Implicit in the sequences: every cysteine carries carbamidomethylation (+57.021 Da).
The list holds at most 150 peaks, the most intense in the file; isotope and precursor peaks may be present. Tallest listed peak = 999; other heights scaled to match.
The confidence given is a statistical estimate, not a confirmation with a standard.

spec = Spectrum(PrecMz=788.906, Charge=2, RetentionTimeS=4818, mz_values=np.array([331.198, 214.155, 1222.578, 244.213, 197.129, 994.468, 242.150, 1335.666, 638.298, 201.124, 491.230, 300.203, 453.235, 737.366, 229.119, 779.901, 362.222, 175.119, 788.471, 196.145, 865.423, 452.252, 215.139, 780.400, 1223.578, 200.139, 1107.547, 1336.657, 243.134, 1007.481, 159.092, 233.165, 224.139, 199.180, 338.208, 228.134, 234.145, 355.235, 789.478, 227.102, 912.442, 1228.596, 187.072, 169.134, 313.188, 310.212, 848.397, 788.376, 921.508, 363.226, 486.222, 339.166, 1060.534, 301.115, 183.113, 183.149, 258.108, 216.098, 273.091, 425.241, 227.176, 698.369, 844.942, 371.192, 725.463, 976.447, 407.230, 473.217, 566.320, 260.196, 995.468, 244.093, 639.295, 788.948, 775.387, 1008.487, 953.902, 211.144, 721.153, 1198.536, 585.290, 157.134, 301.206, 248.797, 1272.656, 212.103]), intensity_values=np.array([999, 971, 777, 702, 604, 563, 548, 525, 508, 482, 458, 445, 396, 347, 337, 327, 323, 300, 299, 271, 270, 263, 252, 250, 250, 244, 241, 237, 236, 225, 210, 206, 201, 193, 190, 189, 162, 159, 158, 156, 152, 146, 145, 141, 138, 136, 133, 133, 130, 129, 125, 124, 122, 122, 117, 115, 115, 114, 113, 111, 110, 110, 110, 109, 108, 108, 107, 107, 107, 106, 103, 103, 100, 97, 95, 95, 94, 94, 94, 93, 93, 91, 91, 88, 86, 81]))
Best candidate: QLIDLEQVFCPSK (prob. 99%)
Mods: only the fixed ones
Calculated monoisotopic mass: 1575.7967 Da
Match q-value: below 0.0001
Protein's organism: Entamoeba histolytica
Observed mass: 1575.797 Da
What each peak is:
- 234.15: y2+
- 331.20: y3+
- 491.23: y4+
- 638.30: y5+
- 737.37: y6+
- 865.42: y7+
- 994.47: y8+
- 1107.55: y9+
- 1222.58: y10+
- 1335.67: y11+
- 242.15: b2+
- 355.24: b3+
- 313.19: y3-H2O+
- 473.22: y4-H2O+
- 848.40: y7-NH3+
- 224.14: b2-H2O+
- 338.21: b3-NH3+
- 452.25: b4-H2O+
- 453.24: b4-NH3+
- 566.32: b5-NH3+
- 921.51: b8-H2O+
- 1228.60: b10-H2O+
- 214.16: a2+
- 779.90: p-H2O++
- 199.18: internal LI-CO
- 200.14: internal QV-CO
- 201.12: internal ID-CO
- 215.14: internal LE-CO
- 227.18: internal LI
- 228.13: internal QV
- 229.12: internal ID
- 243.13: internal LE
- 258.11: internal EQ
- 371.19: internal LEQ
- 486.22: internal DLEQ
- 780.40: p-H2O++ 13C
- 995.47: y8+ 13C
- 1223.58: y10+ 13C

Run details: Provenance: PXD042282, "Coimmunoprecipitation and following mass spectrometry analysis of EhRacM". Source species: Entamoeba histolytica HM-1:IMSS. Proteins were digested with trypsin. These spectra were measured on Orbitrap Fusion Lumos.